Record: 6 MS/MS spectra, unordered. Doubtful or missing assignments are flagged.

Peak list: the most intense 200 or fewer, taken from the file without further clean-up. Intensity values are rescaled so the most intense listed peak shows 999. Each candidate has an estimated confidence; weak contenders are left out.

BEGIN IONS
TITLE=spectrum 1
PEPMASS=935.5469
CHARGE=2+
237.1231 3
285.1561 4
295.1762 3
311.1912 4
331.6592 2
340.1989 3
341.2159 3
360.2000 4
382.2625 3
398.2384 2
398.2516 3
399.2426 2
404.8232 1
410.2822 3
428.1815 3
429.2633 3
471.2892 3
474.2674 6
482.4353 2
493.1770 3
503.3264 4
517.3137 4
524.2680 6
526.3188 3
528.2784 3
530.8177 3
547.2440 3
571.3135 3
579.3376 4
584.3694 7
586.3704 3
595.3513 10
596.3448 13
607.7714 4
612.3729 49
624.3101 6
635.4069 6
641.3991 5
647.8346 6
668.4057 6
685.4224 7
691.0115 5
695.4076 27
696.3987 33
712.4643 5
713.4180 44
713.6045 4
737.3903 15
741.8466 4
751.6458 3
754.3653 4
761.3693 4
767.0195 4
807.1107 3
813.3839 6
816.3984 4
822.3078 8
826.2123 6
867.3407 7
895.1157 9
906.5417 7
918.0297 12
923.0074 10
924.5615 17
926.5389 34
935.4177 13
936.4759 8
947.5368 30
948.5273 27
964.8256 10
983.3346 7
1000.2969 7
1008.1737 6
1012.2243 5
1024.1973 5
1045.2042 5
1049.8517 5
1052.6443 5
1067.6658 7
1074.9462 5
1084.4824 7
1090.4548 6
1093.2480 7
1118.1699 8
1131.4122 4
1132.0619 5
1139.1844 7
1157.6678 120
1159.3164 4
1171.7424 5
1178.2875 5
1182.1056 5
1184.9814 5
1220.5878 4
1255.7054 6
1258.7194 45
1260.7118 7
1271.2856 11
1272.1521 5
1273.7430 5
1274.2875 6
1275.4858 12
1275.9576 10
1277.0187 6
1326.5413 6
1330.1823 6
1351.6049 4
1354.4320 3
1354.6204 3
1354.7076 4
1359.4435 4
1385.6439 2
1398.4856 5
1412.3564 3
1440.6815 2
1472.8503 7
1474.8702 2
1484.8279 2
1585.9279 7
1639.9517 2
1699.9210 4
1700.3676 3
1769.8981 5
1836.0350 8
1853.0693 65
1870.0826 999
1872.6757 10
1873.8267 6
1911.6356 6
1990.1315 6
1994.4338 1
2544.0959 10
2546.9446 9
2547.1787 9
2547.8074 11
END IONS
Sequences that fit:
1. QGVLK[hydroxyisobutyryl]TPIPILTYQGR - 35%
2. anything else - 65%
Matched peaks: 285.1561 -> b3 | 360.2000 -> y3 | 398.2384 -> b4 | 474.2674 -> y8^2 | 530.8177 -> y9^2 | 579.3376 -> y10^2 | 595.3513 -> b5-NH3 | 612.3729 -> b5 | 624.3101 -> y5 | 685.4224 -> a6 | 695.4076 -> b6-H2O | 696.3987 -> b6-NH3 | 713.4180 -> b6 | 737.3903 -> y6 | 906.5417 -> b8-NH3 | 926.5389 -> p-H2O^2 | 947.5368 -> y8 | 1157.6678 -> y10 | 1258.7194 -> y11 | 1472.8503 -> y12 | 1585.9279 -> y13 | 1870.0826 -> p

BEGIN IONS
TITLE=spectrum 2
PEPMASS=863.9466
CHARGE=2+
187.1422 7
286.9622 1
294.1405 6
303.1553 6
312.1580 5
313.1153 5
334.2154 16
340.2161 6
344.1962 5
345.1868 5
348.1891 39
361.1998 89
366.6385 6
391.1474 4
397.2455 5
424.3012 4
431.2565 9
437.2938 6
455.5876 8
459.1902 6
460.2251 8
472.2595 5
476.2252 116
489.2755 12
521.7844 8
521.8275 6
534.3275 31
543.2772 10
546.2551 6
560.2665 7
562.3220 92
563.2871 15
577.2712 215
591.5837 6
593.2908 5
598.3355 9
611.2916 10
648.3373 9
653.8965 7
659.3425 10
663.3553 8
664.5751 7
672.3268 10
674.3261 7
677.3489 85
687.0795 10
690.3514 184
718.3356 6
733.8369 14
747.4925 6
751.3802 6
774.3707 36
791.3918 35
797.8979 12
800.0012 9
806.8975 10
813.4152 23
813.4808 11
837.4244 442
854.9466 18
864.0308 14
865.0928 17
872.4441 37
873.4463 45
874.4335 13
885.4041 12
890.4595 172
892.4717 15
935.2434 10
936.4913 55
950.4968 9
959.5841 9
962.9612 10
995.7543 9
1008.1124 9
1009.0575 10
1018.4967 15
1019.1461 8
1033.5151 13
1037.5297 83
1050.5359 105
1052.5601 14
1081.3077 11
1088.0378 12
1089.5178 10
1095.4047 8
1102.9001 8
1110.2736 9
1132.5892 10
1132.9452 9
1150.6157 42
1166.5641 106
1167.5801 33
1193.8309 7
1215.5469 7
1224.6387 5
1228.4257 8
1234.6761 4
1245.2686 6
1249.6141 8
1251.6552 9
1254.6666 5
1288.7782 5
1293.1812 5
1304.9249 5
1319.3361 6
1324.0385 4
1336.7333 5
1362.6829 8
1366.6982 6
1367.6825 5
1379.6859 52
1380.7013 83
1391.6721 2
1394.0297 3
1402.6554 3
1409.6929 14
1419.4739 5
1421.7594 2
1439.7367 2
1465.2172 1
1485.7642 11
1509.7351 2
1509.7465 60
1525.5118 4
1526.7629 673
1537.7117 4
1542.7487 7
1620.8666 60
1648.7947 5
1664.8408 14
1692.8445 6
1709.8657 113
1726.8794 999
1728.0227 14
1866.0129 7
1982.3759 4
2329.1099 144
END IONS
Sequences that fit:
1. TVFK[hydroxyisobutyryl]DNVFLTDWR - 90%
Explained intensity: 75%; Bonds covered: 11 of 12; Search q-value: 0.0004; Specificity: one end was not made by the enzyme; Residues the ladder does not order: W12-R13
Matched peaks: 348.1891 -> b3 | 361.1998 -> y2 | 476.2252 -> y3 | 534.3275 -> a4 | 543.2772 -> K[hydroxyisobutyryl]DNV internal | 562.3220 -> b4 | 577.2712 -> y4 | 659.3425 -> b5-H2O | 677.3489 -> b5 | 690.3514 -> y5 | 774.3707 -> b6-NH3 | 791.3918 -> b6 | 813.4152 -> y12^2 | 837.4244 -> y6 | 854.9466 -> p-H2O^2 | 872.4441 -> b7-H2O | 890.4595 -> b7 | 936.4913 -> y7 | 1033.5151 -> y8-NH3 | 1037.5297 -> b8 | 1050.5359 -> y8 | 1132.5892 -> b9-H2O | 1150.6157 -> b9 | 1251.6552 -> b10 | 1366.6982 -> b11 | 1379.6859 -> y10 | 1380.7013 -> y10 13C | 1509.7465 -> y11-NH3 | 1526.7629 -> y11 | 1726.8794 -> p

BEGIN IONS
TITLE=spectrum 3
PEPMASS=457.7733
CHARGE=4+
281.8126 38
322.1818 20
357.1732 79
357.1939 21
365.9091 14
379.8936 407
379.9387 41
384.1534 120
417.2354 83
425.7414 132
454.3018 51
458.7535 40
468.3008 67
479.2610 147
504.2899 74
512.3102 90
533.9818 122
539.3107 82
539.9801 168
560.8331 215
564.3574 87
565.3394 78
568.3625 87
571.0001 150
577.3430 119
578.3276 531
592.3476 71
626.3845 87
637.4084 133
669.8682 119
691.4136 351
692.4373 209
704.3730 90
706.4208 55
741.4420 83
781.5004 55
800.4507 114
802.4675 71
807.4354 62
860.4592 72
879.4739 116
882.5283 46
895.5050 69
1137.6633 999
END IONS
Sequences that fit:
1. VLDHLIPGTTK[hydroxyisobutyryl]VHALK - 35%
2. anything else - 65%
Matched peaks: 379.8936 -> y10^3 | 417.2354 -> TTK[hydroxyisobutyryl] internal | 468.3008 -> y4 | 479.2610 -> LDHL internal | 539.3107 -> y14^3 | 560.8331 -> y10-NH3^2 | 578.3276 -> b5 | 691.4136 -> b6 | 781.5004 -> y6 | 882.5283 -> y7 | 1137.6633 -> y10

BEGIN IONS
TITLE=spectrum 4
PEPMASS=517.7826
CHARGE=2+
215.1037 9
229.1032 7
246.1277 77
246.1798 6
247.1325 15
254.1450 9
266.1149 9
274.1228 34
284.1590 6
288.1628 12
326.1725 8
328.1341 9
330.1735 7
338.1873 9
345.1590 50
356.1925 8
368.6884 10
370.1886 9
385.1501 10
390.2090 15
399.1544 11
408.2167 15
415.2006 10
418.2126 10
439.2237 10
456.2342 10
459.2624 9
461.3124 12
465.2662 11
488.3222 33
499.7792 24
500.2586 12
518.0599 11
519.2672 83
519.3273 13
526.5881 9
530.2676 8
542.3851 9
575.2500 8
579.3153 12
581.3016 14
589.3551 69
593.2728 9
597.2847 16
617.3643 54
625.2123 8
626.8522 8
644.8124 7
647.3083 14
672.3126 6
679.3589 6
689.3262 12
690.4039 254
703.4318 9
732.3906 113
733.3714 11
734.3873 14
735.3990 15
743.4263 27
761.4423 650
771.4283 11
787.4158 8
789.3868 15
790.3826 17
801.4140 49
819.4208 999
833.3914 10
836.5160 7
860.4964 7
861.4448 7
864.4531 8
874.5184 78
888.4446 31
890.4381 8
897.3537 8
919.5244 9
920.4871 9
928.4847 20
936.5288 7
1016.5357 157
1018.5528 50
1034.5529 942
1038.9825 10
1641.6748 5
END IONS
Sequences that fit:
1. C[Carbamidomethyl]LATEK[hydroxyisobutyryl]VK - 85%
2. anything else - 15%
Explained intensity: 51%; Bonds covered: 7 of 7; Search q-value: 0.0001; Residues the ladder does not order: none
Matched peaks: 246.1277 -> a2 | 246.1798 -> y2 | 247.1325 -> a2 13C | 274.1228 -> b2 | 345.1590 -> b3 | 575.2500 -> b5 | 589.3551 -> y4 | 690.4039 -> y5 | 743.4263 -> y6-H2O | 761.4423 -> y6 | 789.3868 -> b6 | 874.5184 -> y7 | 888.4446 -> b7 | 1034.5529 -> p

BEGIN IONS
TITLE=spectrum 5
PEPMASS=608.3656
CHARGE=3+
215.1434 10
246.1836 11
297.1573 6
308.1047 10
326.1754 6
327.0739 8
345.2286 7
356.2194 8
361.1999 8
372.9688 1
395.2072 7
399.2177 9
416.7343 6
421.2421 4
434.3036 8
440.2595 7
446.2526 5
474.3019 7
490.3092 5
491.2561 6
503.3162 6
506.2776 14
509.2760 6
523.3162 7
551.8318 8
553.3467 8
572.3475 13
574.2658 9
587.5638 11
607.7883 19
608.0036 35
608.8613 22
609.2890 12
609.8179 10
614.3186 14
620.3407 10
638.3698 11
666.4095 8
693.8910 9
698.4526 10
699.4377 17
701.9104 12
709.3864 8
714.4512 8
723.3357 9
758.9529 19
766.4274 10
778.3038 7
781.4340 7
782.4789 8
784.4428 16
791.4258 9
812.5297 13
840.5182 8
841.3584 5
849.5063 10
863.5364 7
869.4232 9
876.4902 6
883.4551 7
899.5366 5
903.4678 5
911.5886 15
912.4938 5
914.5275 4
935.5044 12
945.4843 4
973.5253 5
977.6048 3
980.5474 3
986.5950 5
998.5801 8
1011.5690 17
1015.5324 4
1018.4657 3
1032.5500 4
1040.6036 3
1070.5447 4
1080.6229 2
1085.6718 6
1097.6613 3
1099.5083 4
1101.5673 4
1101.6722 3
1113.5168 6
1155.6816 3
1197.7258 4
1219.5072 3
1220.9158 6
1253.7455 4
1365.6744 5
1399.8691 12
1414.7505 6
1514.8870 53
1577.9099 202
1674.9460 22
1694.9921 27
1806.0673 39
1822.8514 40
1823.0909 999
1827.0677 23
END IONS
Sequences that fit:
1. K[hydroxyisobutyryl]FFKFQVLKPLDVK - 20%
2. KFFK[hydroxyisobutyryl]FQVLKPLDVK - 15%
3. anything else - 65%
Too few site-determining ions to place the modification firmly.
Matched peaks (best match): 246.1836 -> y2 | 474.3019 -> y4 | 506.2776 -> b7^2 | 509.2760 -> b3 | 620.3407 -> b4-NH3 | 666.4095 -> b10-H2O^2 | 699.4377 -> y6 | 766.4274 -> b5-H2O | 784.4428 -> b5 | 812.5297 -> y7 | 911.5886 -> y8 | 912.4938 -> b6 | 1011.5690 -> b7 | 1577.9099 -> b12 | 1823.0909 -> p

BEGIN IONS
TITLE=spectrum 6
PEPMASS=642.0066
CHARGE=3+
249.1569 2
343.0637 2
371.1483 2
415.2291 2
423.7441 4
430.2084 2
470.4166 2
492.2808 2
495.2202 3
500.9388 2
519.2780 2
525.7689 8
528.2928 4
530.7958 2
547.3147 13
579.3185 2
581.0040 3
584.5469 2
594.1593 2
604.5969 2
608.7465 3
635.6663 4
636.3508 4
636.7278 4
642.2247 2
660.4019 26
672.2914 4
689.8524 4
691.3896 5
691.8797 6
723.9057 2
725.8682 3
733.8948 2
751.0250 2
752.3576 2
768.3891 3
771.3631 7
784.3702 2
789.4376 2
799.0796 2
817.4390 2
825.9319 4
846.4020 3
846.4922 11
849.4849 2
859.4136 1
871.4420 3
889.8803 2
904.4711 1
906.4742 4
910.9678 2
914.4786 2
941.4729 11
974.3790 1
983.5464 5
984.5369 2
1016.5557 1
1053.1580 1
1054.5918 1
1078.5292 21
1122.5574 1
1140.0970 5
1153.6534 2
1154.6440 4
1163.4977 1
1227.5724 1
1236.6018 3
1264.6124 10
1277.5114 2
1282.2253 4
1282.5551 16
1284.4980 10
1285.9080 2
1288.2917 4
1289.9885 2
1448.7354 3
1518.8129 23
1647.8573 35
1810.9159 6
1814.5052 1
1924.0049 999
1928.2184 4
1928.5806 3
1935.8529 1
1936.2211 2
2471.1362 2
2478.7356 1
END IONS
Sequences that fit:
1. LYEHEVVAHWIAK[hydroxyisobutyryl]SR - 35%
2. anything else - 65%
Matched peaks: 249.1569 -> a2 | 415.2291 -> y6-NH3^2 | 423.7441 -> y6^2 | 519.2780 -> y8-NH3^2 | 547.3147 -> y4 | 660.4019 -> y5 | 672.2914 -> b5 | 771.3631 -> b6 | 941.4729 -> b8 | 983.5464 -> y7 | 1078.5292 -> b9 | 1153.6534 -> y9 | 1264.6124 -> b10 | 1448.7354 -> b12 | 1518.8129 -> y12 | 1647.8573 -> y13 | 1810.9159 -> y14 | 1924.0049 -> p

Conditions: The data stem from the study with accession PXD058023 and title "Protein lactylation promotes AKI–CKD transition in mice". Sampled organism(s): Mus musculus. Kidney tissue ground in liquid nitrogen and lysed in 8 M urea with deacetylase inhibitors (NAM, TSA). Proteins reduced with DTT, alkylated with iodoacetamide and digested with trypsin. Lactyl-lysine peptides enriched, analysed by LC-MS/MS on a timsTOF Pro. Digest: trypsin. The spectra were recorded on timsTOF Pro. Note that fragments of known charge are reported as if singly charged.